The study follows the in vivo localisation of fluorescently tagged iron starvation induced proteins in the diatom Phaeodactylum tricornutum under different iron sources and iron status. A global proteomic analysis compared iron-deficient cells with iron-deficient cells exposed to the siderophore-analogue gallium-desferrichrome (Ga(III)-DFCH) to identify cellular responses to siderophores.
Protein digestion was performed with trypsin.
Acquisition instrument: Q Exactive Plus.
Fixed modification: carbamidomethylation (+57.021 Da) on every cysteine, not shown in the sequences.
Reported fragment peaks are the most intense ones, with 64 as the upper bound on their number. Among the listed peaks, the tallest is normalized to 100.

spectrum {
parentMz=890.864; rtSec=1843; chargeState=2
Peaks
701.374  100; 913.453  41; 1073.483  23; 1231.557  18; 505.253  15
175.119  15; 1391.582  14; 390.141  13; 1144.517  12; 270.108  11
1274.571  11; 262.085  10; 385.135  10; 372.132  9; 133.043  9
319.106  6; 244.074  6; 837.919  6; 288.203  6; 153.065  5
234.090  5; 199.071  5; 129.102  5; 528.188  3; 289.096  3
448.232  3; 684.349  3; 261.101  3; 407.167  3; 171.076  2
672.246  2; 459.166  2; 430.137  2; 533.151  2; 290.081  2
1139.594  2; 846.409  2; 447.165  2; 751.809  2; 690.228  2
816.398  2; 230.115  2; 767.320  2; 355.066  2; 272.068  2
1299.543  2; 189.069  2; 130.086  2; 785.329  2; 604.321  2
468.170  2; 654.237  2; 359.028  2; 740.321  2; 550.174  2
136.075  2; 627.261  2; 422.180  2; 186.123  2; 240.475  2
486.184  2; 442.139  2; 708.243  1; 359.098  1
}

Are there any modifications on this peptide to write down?
No, there is none to report.

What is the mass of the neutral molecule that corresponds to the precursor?
Computed: 1779.713 Da. Method: (m/z − 1.00728) × 2.

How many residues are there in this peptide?
15 residues in total.

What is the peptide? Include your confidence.
CTQCSACPDPVGCIR
Confidence: firm, 99%

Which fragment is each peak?
mz,ion
175.119,y1
288.203,y2
448.232,y3
505.253,y4
604.321,y5
701.374,y6
816.398,y7
913.453,y8
1073.483,y9
1144.517,y10
1231.557,y11
1391.582,y12
262.085,b2
390.141,b3
550.174,b4
708.243,b6
684.349,y6-NH3
751.809,y13-NH3(2+)
244.074,b2-H2O
372.132,b3-H2O
533.151,b4-NH3
690.228,b6-H2O
133.043,a1
234.090,a2
230.115,int. TQ
261.101,int. QC-CO
289.096,int. QC
319.106,int. CSA
447.165,int. QCSA

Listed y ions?
y1, y2, y3, y4, y5, y6, y7, y8, y9, y10, y11 and y12.